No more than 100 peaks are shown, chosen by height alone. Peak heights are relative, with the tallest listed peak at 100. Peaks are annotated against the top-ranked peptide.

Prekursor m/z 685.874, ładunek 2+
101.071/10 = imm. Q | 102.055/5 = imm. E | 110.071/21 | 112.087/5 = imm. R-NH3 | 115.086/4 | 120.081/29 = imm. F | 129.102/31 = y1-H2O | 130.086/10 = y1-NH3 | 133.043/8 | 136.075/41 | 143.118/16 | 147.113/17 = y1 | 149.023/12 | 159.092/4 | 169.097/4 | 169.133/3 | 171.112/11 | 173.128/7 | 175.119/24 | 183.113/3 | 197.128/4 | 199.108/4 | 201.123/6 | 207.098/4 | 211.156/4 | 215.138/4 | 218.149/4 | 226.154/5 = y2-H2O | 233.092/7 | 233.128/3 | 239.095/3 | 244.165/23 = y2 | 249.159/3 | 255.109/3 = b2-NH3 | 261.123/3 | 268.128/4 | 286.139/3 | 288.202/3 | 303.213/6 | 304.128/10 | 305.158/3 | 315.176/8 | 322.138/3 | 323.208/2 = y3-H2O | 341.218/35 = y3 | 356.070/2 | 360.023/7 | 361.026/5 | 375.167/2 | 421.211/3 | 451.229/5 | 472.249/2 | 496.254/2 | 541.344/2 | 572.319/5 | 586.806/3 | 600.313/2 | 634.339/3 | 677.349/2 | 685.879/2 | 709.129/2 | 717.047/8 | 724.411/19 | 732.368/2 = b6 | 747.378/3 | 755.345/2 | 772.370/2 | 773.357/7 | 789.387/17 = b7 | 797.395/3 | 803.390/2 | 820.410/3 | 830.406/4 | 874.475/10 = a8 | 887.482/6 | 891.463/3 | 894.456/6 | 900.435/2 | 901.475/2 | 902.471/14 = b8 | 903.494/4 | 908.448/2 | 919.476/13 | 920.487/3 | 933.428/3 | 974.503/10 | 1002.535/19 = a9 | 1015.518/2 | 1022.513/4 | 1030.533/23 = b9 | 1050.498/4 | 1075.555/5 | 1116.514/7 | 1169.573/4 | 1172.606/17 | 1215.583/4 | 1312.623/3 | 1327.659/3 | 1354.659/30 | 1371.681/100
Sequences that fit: {"DRFEALGIQPPK": "99%"}
Monoisotopic mass: 1369.7354 Da | Explained intensity: 31% | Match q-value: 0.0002 | Precursor neutral mass: 1369.733 Da | Residues the ladder does not order: D1-L6

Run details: Organism(s): Schistosoma mansoni. Conditions of this sample: material: male posterior third (back end); time: adult, 45 days after mouse infection; sex: male. Enzyme used for proteolysis: trypsin.